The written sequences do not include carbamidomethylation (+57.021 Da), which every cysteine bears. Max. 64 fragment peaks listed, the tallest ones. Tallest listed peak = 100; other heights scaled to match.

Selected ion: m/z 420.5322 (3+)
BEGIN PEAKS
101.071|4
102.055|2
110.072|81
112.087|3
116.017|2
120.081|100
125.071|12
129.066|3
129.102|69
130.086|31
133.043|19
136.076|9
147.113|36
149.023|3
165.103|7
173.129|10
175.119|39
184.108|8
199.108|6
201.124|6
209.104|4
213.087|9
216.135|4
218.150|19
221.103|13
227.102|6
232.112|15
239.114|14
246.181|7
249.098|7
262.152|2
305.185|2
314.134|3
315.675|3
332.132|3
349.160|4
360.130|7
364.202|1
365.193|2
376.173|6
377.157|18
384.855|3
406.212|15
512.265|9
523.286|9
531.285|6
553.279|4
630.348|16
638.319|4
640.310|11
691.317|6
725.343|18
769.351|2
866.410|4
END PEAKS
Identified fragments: y(1) +K at 147.113 | y(2) +V at 246.181 | y(3) +C at 406.212 | y(4) +F at 553.279 | y(5) +S at 640.310 | y(6) +E at 769.351 | y(7) +P at 866.410 | y(1)-H2O at 129.102 | y(1)-NH3 at 130.086 | b(2)-H2O at 239.114 | b(3)-H2O at 376.173 | b(3)-NH3 at 377.157 | a(1) at 101.071 | int PE-CO at 199.108 | int PE at 227.102 | int PES at 314.134 | imm. E at 102.055 | imm. H at 110.072 | imm. F at 120.081 | imm. C(cam) at 133.043
Assignment: QQHPESFCVK (prob. 0.99)
Chemical formula: C54H82N16O17S | Error: -1.3 ppm | Share of listed intensity explained: 62% | Bonds covered: 7 of 9 | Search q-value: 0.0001 | Measured neutral mass: 1258.575 Da

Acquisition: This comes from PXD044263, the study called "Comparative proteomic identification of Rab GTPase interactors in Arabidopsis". Organism(s): Arabidopsis thaliana. Sample details: strain: Col-0; material: roots; treatment: naphthyl acetic acid; dose: 5 µM; time: 3 days after treatment (17 days growth); medium: 0.3x Murashige and Skoog, 1% sucrose, liquid; extract: anti-GFP co-immunoprecipitation of crosslinked microsomes. The peptides result from digestion with trypsin. Spectra from Q Exactive.